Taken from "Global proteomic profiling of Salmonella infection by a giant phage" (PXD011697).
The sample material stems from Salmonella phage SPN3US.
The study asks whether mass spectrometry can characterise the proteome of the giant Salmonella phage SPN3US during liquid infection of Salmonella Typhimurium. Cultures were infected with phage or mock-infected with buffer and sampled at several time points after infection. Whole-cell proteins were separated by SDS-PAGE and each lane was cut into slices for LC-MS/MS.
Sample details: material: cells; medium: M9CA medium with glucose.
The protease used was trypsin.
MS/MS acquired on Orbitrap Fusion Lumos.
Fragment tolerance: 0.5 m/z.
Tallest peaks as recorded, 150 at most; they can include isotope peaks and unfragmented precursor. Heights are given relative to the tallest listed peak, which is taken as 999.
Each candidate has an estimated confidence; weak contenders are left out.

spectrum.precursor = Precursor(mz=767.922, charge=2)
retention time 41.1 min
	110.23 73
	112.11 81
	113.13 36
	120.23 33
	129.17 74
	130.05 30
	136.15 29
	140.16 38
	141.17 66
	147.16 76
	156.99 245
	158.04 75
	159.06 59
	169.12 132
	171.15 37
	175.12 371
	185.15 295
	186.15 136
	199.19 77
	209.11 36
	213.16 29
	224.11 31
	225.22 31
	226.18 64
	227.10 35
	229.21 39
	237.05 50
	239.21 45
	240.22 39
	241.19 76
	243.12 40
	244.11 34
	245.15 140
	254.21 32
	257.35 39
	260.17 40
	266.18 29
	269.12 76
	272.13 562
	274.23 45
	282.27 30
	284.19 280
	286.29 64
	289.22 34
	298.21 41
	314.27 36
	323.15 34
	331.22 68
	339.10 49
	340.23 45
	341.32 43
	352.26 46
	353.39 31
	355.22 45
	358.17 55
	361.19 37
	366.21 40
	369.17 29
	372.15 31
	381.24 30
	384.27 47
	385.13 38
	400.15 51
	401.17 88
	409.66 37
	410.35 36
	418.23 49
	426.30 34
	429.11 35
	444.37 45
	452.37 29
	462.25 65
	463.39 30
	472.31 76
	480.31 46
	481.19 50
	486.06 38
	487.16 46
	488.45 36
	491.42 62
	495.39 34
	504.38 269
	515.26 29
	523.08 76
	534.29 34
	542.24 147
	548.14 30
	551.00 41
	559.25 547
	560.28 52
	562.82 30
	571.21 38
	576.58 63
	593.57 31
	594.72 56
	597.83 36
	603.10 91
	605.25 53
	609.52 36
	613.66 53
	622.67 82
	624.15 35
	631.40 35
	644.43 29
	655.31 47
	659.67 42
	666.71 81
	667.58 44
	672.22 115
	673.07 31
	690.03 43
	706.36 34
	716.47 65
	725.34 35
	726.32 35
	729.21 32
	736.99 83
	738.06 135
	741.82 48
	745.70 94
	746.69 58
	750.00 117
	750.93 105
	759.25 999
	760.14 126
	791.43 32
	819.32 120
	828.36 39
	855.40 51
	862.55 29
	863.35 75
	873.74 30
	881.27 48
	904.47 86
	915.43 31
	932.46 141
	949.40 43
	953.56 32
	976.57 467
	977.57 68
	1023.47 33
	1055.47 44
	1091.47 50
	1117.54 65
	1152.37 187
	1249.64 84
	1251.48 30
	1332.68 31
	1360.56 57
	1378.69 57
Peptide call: REGTDLFLK[Carbamidomethyl]SGVR, good, 90%
Mods: carbamidomethylation on K9; Elemental formula: C66H111N21O21; Calculated monoisotopic mass: 1533.8263 Da; Matched intensity: 35%; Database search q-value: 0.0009; Stretches of unproven order: G3-D5
Annotation: y1 175.12, y2 274.23, y3 331.22, y4 418.23, y6 716.47, y8 976.57, y11 1249.64, y12 1378.69, b5 559.25, b6 672.22, b7 819.32, b8 932.46, b9 1117.54, y1-H2O 156.99, y4-NH3 401.17, b2-NH3 269.12, b5-NH3 542.24, b6-NH3 655.31, b8-NH3 915.43, a1 129.17, a8 904.47, p-H2O 2+ 759.25, b5 13C 560.28, b6 13C 673.07, y8 13C 977.57